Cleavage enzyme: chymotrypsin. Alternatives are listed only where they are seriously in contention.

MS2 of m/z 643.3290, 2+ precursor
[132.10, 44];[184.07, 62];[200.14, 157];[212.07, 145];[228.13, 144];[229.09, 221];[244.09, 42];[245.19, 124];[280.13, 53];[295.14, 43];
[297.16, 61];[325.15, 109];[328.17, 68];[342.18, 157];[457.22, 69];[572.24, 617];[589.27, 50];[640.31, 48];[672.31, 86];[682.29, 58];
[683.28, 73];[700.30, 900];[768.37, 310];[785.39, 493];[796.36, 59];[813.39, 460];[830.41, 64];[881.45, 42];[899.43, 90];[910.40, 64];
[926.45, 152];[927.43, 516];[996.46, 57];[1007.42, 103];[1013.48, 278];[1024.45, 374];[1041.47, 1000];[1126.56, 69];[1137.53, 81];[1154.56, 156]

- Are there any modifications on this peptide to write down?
  Nope.

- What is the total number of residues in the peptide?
  Residue count: 11.

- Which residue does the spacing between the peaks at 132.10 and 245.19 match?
  Observed difference: 113.09. Matching residue: leucine or isoleucine (L/I). Residue mass: 113.08.

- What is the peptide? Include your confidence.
  GNREDQINNLL
ID confidence: almost certain

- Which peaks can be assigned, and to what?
  y1+ at 132.10; internal-IN-CO at 200.14; internal-IN at 228.13; internal-NN at 229.09; internal-DQ at 244.09; y2+ at 245.19; b3+ at 328.17; internal-INN at 342.18; b4+ at 457.22; b5+ at 572.24; a6+ at 672.31; b6-H2O+ at 682.29; b6-NH3+ at 683.28; b6+ at 700.30; a7+ at 785.39; b7-NH3+ at 796.36; b7+ at 813.39; a8+ at 899.43; b8-NH3+ at 910.40; b8+ at 927.43; a9+ at 1013.48; b9-NH3+ at 1024.45; b9+ at 1041.47; a10+ at 1126.56; b10-NH3+ at 1137.53; b10+ at 1154.56

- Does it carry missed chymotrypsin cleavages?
  1, C-terminal to L10.

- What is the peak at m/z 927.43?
  The annotation at m/z 927.43 is b8+, which stands for the first 8 residues (GNREDQIN), charge 1+.

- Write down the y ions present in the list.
  y1 and y2.